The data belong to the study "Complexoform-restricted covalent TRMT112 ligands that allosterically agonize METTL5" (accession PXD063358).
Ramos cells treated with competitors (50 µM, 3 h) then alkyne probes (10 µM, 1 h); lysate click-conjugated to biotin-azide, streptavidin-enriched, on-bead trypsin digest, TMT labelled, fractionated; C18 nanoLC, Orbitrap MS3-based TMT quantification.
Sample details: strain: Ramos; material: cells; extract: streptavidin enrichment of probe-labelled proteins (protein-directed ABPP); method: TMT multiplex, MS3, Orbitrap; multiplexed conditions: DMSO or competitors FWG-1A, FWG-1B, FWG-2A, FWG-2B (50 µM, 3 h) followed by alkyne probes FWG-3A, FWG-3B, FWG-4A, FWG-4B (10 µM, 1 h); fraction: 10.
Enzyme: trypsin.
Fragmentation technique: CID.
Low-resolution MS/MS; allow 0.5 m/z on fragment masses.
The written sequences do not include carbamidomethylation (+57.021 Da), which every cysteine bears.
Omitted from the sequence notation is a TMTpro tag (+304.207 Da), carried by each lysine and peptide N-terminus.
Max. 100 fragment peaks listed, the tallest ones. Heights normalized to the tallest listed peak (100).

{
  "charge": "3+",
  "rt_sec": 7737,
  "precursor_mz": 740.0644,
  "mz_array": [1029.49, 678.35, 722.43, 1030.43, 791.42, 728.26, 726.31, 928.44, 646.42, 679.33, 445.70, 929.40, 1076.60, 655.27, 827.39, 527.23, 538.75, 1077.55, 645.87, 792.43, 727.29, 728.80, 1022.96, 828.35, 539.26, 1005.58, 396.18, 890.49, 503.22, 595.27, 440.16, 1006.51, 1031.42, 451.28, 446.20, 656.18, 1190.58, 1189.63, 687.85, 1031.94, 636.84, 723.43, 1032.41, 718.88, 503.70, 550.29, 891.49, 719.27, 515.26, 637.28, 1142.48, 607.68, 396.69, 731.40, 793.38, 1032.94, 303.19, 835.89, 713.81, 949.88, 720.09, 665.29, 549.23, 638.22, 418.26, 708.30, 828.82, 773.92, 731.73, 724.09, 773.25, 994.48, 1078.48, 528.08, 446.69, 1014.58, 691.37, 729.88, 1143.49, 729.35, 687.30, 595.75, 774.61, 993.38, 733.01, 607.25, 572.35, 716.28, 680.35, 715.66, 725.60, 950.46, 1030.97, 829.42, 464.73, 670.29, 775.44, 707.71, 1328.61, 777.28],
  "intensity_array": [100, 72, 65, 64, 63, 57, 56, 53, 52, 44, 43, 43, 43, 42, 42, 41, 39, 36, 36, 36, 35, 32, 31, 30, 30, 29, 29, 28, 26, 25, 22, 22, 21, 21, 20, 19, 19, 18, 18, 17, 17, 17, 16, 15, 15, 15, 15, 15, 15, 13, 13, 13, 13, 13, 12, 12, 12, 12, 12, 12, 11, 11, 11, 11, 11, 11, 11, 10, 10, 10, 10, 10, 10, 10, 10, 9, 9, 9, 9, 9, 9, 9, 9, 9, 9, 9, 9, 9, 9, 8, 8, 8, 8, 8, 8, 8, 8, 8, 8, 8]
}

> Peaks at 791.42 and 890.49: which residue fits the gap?
They sit 99.07 apart, and that matches valine (V) (residue mass 99.07).

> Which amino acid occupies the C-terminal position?
R = arginine.

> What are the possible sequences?
IMEIVDAITTTAQSHQR
Reliability: 95%

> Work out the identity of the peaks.
y2 at 303.19, y3 at 440.16, y4 at 527.23, y5 at 655.27, y6 at 726.31, y7 at 827.39, y8 at 928.44, y8^2+ at 464.73, y9 at 1029.49, y9^2+ at 515.26, y10 at 1142.48, y11^2+ at 607.25, y12 at 1328.61, y12^2+ at 665.29, y15^2+ at 835.89, b1 at 418.26, b2 at 549.23, b3 at 678.35, b4 at 791.42, b5 at 890.49, b6 at 1005.58, b7 at 1076.60, b8 at 1189.63, b9^2+ at 645.87, b16^2+ at 1022.96, y6-H2O at 708.30, y4 13C at 528.08, y5 13C at 656.18, b4 13C at 792.43, b5 13C at 891.49, b6 13C at 1006.51, y9 13C at 1030.43, b7 13C at 1077.55, y10 13C at 1143.49

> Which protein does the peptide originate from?
ATP-dependent 6-phosphofructokinase, muscle type (PFKM, P08237), residues 185 to 201.